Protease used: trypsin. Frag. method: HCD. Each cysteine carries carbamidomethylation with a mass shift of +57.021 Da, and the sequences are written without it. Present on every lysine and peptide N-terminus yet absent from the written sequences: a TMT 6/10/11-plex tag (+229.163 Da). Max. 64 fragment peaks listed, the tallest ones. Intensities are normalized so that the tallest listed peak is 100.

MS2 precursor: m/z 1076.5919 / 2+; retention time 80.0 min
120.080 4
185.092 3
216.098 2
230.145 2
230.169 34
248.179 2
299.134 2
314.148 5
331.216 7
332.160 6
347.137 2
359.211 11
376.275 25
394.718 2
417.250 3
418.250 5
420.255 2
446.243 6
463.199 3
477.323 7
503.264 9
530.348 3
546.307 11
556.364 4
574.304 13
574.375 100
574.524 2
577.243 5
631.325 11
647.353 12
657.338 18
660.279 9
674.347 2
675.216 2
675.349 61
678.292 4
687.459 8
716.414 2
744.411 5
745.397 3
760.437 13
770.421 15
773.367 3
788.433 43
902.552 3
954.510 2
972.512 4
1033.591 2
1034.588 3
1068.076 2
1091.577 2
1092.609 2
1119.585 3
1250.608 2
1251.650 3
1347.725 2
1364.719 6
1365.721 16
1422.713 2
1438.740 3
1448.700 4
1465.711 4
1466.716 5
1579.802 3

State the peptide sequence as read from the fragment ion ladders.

The neutral mass calculated from the precursor m/z 1076.5919 and charge 2+ is 2151.169 Da.

The y series is read from the C-terminus and starts from water plus a proton (19.018):
y1 376.275: +357.257 = K(+229.16)
y2 477.323: +101.048 = T
y3 574.375: +97.052 = P
y4 687.459: +113.084 = L/I
y6 902.552: +215.093 = possibly N + T, or Q + S (order not shown)
y7 1033.591: +131.039 = M
How far from the last y ion to MH+? 1118.59 = a stretch that the mass alone does not identify

b ladder, starting at 1.007 for a proton, read from the N-terminus:
b1 359.211: +358.204 = E with the terminal +229.16
b2 446.243: +87.032 = S
b3 503.264: +57.021 = G
b4 574.304: +71.040 = A
b5 675.349: +101.045 = T
b6 788.433: +113.084 = L/I
b8 972.512: +184.079 = possibly P + S (order not shown)
b9 1119.585: +147.073 = F
b10 1250.608: +131.023 = M
b12 1465.711: +215.103 = possibly N + T, or Q + S (order not shown)

Together the steps give ESGATL{184.079}FM{215.103}LPTK, with each open stretch written as its mass. Each L may be isoleucine.

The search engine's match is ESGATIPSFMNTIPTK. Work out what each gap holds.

The gap of 184.079 is PS, calculated 184.085.
The gap of 215.103 is NT, calculated 215.091.
The whole peptide comes to 2151.165 Da, against 2151.169 measured.

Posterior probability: 0.99
Peak assignments: 120.080: Imm-F; 185.092: internal-PS; 216.098: internal-NT; 230.169: tag ion; 314.148: internal-PSF-H2O; 331.216: a1; 332.160: internal-PSF; 347.137: internal-MNT; 359.211: b1; 376.275: y1; 418.250: a2; 446.243: b2; 463.199: internal-PSFM; 477.323: y2; 503.264: b3; 546.307: a4; 556.364: y3-H2O; 574.304: b4; 574.375: y3; 577.243: internal-PSFMN; 647.353: a5; 657.338: b5-H2O; 675.349: b5; 678.292: internal-PSFMNT; 687.459: y4; 760.437: a6; 770.421: b6-H2O; 788.433: b6; 902.552: y6; 954.510: b8-H2O; 972.512: b8; 1033.591: y7; 1034.588: y7 isotope; 1068.076: precursor-NH3^2+; 1119.585: b9; 1250.608: b10; 1347.725: y10-NH3; 1448.700: b12-NH3; 1465.711: b12; 1466.716: b12 isotope